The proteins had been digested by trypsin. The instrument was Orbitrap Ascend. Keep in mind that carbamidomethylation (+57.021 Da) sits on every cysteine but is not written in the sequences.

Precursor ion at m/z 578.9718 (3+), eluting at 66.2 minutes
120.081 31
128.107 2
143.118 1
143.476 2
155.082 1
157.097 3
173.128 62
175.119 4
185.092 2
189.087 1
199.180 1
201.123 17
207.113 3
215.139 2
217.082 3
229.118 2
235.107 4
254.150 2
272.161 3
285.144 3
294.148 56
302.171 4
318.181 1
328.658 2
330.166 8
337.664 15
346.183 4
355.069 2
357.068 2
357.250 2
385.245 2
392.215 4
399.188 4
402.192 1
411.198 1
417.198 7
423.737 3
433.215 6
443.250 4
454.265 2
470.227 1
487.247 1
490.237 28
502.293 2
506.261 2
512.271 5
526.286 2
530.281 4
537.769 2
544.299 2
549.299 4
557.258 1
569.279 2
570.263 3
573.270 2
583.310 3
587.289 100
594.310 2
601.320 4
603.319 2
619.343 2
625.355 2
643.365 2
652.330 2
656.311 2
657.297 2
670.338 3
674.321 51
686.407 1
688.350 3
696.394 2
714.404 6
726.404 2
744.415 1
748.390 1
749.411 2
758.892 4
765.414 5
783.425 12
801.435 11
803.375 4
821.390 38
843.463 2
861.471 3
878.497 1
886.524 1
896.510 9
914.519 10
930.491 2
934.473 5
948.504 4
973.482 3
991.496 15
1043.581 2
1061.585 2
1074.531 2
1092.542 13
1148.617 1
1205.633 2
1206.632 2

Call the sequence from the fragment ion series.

A precursor at m/z 578.9718 with charge 3+ means a neutral mass of 1733.894 Da.

y ions in order from the C-terminus, measured from water plus a proton (19.018):
y1 175.119: +156.101 = R
y3 346.183: +171.064 = a gap that may be G + N (this step gives no order)
y4 433.215: +87.032 = S
y5 490.237: +57.022 = G
y6 587.289: +97.052 = P
y7 674.321: +87.032 = S
y8 821.390: +147.069 = F
y9 934.473: +113.083 = L/I
y10 991.496: +57.023 = G
y11 1092.542: +101.046 = T
y12 1205.633: +113.091 = L/I
Last y ion to MH+: 529.27 = a gap that this step does not resolve

b series from the N-terminal end, starting value H+ (1.007):
b2 201.123: +200.116 = a gap that may be L/I + S, or T + V (this step gives no order)
b3 302.171: +101.048 = T
b4 417.198: +115.027 = D
b5 530.281: +113.083 = L/I
b6 643.365: +113.084 = L/I
b7 744.415: +101.050 = T
b8 801.435: +57.020 = G
b9 914.519: +113.084 = L/I
b10 1061.585: +147.066 = F
b11 1148.617: +87.032 = S

Reading, N- to C-terminus: [200.116 Da]TDLLTGLFSPGS[171.064 Da]R (unresolved stretches are given as masses). Leu and Ile weigh the same, so both are written L.

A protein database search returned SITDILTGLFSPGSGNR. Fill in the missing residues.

SI weighs 200.116, for the gap of 200.116.
GN weighs 171.064, for the gap of 171.064.
The peptide's calculated mass is 1733.895 Da.

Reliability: 0.99
Peak annotations: 120.081 immonium F, 155.082 internal PG, 157.097 internal SP-CO, 173.128 a2, 175.119 y1, 185.092 internal SP, 189.087 internal TD-CO, 201.123 b2, 207.113 internal FS-CO, 215.139 internal IT, 217.082 internal TD, 229.118 internal DI, 235.107 internal FS, 254.150 internal LTG-H2O, 272.161 internal LTG, 285.144 y6-H2O 2+, 294.148 y6 2+, 302.171 b3, 318.181 internal GLF, 328.658 y7-H2O 2+, 330.166 internal ITD, 337.664 y7 2+, 346.183 y3, 385.245 internal ILTG, 399.188 b4-H2O, 402.192 y8-H2O 2+, 411.198 y8 2+, 417.198 b4, 433.215 y4, 443.250 internal ITDI, 487.247 y10-H2O 2+, 490.237 y5, 512.271 b5-H2O, 530.281 b5, 537.769 y11-H2O 2+, 569.279 y6-H2O, 570.263 y6-NH3, 587.289 y6, 594.310 y12-H2O 2+, 603.319 y12 2+, 625.355 b6-H2O, 643.365 b6, 656.311 y7-H2O, 657.297 y7-NH3, 674.321 y7, 726.404 b7-H2O, 744.415 b7, 758.892 y15-H2O 2+, 783.425 b8-H2O, 801.435 b8, 803.375 y8-H2O, 821.390 y8, 886.524 a9, 896.510 b9-H2O, 914.519 b9, 934.473 y9, 973.482 y10-H2O, 991.496 y10, 1043.581 b10-H2O, 1061.585 b10, 1074.531 y11-H2O, 1092.542 y11, 1148.617 b11, 1205.633 y12, 1206.632 y12 M+1